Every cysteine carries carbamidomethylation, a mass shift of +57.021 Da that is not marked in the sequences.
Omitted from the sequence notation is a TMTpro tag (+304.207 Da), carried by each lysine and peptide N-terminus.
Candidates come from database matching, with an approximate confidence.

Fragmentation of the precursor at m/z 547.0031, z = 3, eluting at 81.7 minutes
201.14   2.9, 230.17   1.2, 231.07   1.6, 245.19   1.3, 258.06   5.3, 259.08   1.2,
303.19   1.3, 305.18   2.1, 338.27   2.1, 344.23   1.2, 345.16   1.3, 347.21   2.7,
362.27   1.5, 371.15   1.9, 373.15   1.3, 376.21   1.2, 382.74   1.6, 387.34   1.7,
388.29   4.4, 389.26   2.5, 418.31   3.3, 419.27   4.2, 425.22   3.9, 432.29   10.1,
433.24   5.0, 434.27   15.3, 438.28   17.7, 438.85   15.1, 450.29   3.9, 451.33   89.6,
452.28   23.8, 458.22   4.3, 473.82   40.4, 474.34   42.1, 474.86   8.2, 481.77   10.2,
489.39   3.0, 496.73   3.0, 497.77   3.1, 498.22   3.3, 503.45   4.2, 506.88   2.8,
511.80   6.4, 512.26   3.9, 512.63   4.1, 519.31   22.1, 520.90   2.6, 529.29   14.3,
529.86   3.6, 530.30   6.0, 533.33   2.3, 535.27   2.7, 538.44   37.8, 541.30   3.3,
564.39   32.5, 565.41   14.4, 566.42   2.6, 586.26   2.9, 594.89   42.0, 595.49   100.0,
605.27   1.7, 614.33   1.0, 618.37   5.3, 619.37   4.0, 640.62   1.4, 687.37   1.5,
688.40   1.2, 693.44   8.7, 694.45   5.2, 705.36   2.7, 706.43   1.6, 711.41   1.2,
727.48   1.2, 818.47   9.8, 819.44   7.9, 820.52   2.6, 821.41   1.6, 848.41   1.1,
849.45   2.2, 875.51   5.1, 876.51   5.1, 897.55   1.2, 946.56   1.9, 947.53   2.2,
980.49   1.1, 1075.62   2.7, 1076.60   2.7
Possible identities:
1. ALESLGAELK, 99%
Elemental formula: C61[13C]14H129N13[15N]4O22
Calculated monoisotopic mass: 1637.9849 Da
Precursor error: +1.6 ppm
Backbone bonds with an ion: 8 of 9
Protein: FtsK/SpoIIIE family protein, putative EssC component of Type VII secretion system (KY5_4642c, A0A291QD03)
Labelled peaks: 451.33 is y(1), 594.89 is b(9)^2, 473.82 is b(7)^2, 538.44 is b(8)^2, 564.39 is y(2), 452.28 is y(1)+i, 438.28 is b(6)^2, 434.27 is y(1)-NH3, 565.41 is y(2)+i, 529.29 is b(8)-H2O^2, 818.47 is b(5), 693.44 is y(3), 618.37 is b(3), 694.45 is y(3)+i, 875.51 is b(6), 489.39 is b(2), 705.36 is b(4), 1075.62 is b(8), 347.21 is y(3)^2, 946.56 is b(7), 706.43 is b(4)+i

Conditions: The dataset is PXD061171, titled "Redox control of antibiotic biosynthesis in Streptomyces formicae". The sample was obtained from Streptomyces formicae. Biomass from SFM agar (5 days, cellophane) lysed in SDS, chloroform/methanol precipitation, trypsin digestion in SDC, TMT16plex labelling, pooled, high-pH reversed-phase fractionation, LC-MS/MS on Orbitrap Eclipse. The sample: material: whole-cell biomass; medium: SFM agar; time: 5 days growth. Protein digestion was performed with trypsin. Fragmentation: CID; instrument: Orbitrap Eclipse. Fragment m/z values are accurate only to about 0.5.